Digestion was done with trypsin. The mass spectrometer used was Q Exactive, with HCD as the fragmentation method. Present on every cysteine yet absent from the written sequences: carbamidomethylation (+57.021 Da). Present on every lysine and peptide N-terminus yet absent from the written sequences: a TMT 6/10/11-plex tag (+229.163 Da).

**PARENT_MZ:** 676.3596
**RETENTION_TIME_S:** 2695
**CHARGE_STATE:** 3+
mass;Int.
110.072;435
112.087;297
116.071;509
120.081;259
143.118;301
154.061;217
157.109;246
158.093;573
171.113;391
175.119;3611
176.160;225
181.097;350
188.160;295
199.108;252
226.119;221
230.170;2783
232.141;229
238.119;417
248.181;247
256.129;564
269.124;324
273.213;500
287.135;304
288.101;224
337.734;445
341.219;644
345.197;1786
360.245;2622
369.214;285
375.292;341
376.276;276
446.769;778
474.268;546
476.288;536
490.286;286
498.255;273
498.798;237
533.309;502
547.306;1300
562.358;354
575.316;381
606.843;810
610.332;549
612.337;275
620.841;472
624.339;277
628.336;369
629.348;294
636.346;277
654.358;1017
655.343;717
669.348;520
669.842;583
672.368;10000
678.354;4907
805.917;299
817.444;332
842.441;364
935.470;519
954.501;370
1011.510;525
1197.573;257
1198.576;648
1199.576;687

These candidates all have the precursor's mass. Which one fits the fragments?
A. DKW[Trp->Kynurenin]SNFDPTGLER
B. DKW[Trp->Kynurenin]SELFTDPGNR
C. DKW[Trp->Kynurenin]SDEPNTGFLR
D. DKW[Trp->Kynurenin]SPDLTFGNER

A = DKW[Trp->Kynurenin]SNFDPTGLER.

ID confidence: very likely
Explained peaks: 175.12 y1, 474.27 y4, 575.32 y5, 672.37 y6, 345.20 b1, 446.77 b3(2+), 490.29 b4(2+), 547.31 b5(2+), 620.84 b6(2+), 678.35 b7(2+), 805.92 b10(2+), 157.11 y1-H2O, 158.09 y1-NH3, 287.14 y2-NH3, 654.36 y6-H2O, 655.34 y6-NH3, 669.35 b7-H2O(2+), 669.84 b7-NH3(2+), 143.12 int(GL-CO), 171.11 int(GL), 181.10 int(PT-H2O), 199.11 int(PT), 238.12 int(PTG-H2O), 256.13 int(PTG), 369.21 int(PTGL), 498.26 int(PTGLE), 112.09 imm(R-NH3), 120.08 imm(F), 230.17 whole tag